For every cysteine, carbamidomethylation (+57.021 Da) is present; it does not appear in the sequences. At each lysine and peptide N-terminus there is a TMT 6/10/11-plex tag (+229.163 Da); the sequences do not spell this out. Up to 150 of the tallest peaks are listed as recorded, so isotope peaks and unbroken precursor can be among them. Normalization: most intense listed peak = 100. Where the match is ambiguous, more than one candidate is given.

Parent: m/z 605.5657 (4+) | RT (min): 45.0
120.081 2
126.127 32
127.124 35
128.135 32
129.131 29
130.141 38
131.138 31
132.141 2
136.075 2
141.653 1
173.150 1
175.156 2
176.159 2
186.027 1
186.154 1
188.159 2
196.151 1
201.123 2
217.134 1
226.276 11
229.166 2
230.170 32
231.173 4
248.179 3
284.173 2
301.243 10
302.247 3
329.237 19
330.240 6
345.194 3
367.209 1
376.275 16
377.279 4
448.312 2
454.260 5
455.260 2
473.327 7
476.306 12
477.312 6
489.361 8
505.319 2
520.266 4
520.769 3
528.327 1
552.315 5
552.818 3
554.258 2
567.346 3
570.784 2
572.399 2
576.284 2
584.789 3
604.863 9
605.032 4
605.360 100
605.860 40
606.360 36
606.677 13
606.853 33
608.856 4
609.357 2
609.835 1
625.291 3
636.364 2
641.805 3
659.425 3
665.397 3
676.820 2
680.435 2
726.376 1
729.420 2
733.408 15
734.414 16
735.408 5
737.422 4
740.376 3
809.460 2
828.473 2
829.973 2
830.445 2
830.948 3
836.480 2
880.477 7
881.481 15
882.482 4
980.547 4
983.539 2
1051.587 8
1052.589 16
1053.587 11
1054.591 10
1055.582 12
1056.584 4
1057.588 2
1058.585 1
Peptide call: SHILEDDENSVDISM(ox)LK, very strong
PTMs: oxidation on M15 | Calculated mass: 2418.2354 Da | Precursor error: -0.7 ppm | Cleavages seen: 9 of 16 | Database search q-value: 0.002 | Protein match: WD repeat and HMG-box DNA-binding protein 1 (WDHD1, O75717) | Precursor neutral mass: 2418.234 Da | Order not shown by the fragments: S1-H2, S10-M15
What each peak is: tag reporter (126.127); tag reporter (127.124); tag reporter (128.135); tag reporter (129.131); tag reporter (130.141); tag reporter (131.138); tag reporter+i (132.141); whole tag (230.170); whole tag+i (231.173); b3(2+) (284.173); y1 (376.275); y1+i (377.279); b2 (454.260); b2+i (455.260); y2 (489.361); b7(2+) (520.266); b7(2+)+i (520.769); b3 (567.346); y3-CH4SO (572.399); b8(2+) (584.789); b9(2+) (641.805); y4-CH4SO (659.425); b10-NH3(2+) (676.820); b4 (680.435); b5 (809.460)

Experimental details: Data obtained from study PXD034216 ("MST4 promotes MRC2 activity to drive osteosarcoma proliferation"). The sample was obtained from Homo sapiens. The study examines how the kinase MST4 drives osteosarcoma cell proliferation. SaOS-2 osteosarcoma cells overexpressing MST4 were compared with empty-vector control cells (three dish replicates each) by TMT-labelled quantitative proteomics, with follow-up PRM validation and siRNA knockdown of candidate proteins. Sample details: strain: SaOS-2; material: osteosarcoma cells; tmt mix: MST4 overexpression and empty vector control, three replicates each. Protease for the digest: trypsin. Peptides were fragmented with HCD and the spectra were recorded on Orbitrap Fusion.